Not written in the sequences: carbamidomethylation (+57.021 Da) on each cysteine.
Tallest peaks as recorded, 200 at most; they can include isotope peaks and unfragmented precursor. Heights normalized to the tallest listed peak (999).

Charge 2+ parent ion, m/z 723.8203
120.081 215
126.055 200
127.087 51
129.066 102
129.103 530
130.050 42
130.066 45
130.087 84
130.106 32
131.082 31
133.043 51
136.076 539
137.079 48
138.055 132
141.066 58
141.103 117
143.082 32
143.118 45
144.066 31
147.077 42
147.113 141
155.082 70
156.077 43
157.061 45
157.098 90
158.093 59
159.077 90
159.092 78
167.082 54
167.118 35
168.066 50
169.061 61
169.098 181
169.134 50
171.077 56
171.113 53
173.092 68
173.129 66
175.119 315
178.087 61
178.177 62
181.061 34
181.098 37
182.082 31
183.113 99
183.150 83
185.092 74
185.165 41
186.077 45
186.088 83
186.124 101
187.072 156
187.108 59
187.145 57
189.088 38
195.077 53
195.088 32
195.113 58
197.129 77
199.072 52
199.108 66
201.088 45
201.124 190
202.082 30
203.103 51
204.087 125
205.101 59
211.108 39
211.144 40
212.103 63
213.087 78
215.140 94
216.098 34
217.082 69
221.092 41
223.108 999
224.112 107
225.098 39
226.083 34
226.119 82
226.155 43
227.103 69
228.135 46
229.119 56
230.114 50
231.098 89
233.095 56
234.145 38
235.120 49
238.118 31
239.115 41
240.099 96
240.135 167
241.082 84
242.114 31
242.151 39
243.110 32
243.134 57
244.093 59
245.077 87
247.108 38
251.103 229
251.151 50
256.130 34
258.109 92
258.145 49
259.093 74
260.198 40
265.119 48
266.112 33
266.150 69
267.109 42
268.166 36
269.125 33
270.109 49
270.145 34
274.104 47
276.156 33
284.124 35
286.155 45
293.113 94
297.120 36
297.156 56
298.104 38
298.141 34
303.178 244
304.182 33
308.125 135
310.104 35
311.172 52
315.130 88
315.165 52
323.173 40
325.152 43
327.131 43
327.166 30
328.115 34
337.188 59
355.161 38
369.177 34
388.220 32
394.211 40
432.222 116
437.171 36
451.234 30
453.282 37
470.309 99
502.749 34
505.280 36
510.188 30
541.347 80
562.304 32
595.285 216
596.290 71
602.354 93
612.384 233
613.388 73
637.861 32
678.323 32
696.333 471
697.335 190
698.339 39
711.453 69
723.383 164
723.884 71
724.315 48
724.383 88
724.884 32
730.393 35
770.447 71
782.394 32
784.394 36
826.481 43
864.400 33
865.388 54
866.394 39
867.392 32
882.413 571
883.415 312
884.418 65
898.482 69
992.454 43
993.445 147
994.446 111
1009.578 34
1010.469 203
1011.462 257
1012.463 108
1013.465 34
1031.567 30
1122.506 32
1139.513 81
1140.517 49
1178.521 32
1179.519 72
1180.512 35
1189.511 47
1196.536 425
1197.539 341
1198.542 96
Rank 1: SYGQEWTYEQR - very high
Chemical formula: C64H87N17O22
Theoretical neutral mass: 1445.6212 Da
Precursor mass error: +3.4 ppm
Intensity explained: 44%
Cleavages seen: 9 of 10
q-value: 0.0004
Measured neutral mass: 1445.626 Da
Specificity: one end was not made by the enzyme
Stretches of unproven order: S1-Y2
Annotated peaks: 136.076 is Imm-Y; 137.079 is Imm-Y isotope; 158.093 is y1-NH3; 159.092 is Imm-W; 175.119 is y1; 186.088 is internal GQ; 221.092 is internal YG; 223.108 is a2; 224.112 is a2 isotope; 230.114 is internal QE-CO; 233.095 is b2-H2O; 240.099 is internal QE-H2O; 247.108 is internal TY-H2O; 251.103 is b2; 258.109 is internal QE; 265.119 is internal TY; 286.155 is y2-NH3; 293.113 is internal YE; 297.120 is internal GQE-H2O; 303.178 is y2; 304.182 is y2 isotope; 308.125 is b3; 315.130 is internal GQE; 432.222 is y3; 595.285 is y4; 596.290 is y4 isotope; 678.323 is y5-H2O; 696.333 is y5; 697.335 is y5 isotope; 698.339 is y5 2nd isotope; 864.400 is y6-H2O; 865.388 is y6-NH3; 866.394 is y6-NH3 isotope; 867.392 is y6-NH3 2nd isotope; 882.413 is y6; 883.415 is y6 isotope; 884.418 is y6 2nd isotope; 993.445 is y7-H2O; 994.446 is y7-H2O isotope; 1011.462 is y7; 1012.463 is y7 isotope; 1013.465 is y7 2nd isotope; 1139.513 is y8; 1140.517 is y8 isotope; 1178.521 is y9-H2O; 1179.519 is y9-NH3; 1180.512 is y9-NH3 isotope; 1196.536 is y9; 1197.539 is y9 isotope; 1198.542 is y9 2nd isotope

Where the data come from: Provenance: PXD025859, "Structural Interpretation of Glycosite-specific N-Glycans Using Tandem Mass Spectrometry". Experimental condition: organism: Mus musculus; material: brain; treatment: sialidase. Enzyme used for proteolysis: trypsin. Acquisition: HCD on Orbitrap Fusion Lumos.